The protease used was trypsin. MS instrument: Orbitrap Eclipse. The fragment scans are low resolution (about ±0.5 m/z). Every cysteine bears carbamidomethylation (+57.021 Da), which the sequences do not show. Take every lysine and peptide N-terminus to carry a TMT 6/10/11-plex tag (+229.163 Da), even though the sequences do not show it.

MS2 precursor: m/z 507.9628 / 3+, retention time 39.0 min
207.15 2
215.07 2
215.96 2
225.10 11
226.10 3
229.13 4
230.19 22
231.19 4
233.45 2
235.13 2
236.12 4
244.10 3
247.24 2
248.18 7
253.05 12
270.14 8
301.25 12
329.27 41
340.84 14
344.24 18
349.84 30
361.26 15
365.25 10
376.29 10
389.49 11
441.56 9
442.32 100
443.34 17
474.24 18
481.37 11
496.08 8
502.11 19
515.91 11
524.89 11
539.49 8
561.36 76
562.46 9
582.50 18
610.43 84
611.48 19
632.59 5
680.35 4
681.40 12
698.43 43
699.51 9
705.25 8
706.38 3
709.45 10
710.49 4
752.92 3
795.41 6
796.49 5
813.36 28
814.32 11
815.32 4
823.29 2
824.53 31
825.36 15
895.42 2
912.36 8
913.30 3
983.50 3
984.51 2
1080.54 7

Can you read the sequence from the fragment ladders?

The neutral mass calculated from the precursor m/z 507.9628 and charge 3+ is 1520.867 Da.

y series | from C-terminus | start H2O + H+ (19.018):
y2 361.26: +342.24 = a gap (could be R + W, in either order)
y3 474.24: +112.98 = L/I
y4 561.36: +87.12 = S
y5 698.43: +137.07 = H
y6 813.36: +114.93 = D
y7 912.36: +99.00 = V
y8 983.50: +71.14 = A
y9 1080.54: +97.04 = P
Delta (MH+ - last y): 441.33 = a gap (could be D + P, or L/I + V, after taking off the terminal +229.16, in either order)

b series, read from the N-terminus, starting from a proton (1.007):
b1 329.27: +328.26 = V with the terminal +229.16
b2 442.32: +113.05 = L/I
b3 539.49: +97.17 = P
b4 610.43: +70.94 = A
b5 709.45: +99.02 = V
b6 824.53: +115.08 = D

Sequence with mass gaps: VLPAVDHSL{342.24}. Each L may be isoleucine.

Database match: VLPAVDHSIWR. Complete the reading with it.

The gap of 342.24 is WR, calculated 342.180.
Whole peptide: calculated 1520.867 Da, measured 1520.867.

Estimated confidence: 0.99
Fragment assignments: 361.26 y2 | 474.24 y3 | 561.36 y4 | 698.43 y5 | 349.84 y5(2+) | 813.36 y6 | 912.36 y7 | 983.50 y8 | 1080.54 y9 | 329.27 b1 | 442.32 b2 | 539.49 b3 | 610.43 b4 | 709.45 b5 | 824.53 b6 | 481.37 b7(2+) | 524.89 b8(2+) | 344.24 y2-NH3 | 680.35 y5-H2O | 681.40 y5-NH3 | 340.84 y5-H2O(2+) | 795.41 y6-H2O | 515.91 b8-H2O(2+) | 301.25 a1 | 502.11 precursor-H2O(3+) | 443.34 b2 isotope | 562.46 y4 isotope | 611.48 b4 isotope | 699.51 y5 isotope | 710.49 b5 isotope | 814.32 y6 isotope | 825.36 b6 isotope | 913.30 y7 isotope | 984.51 y8 isotope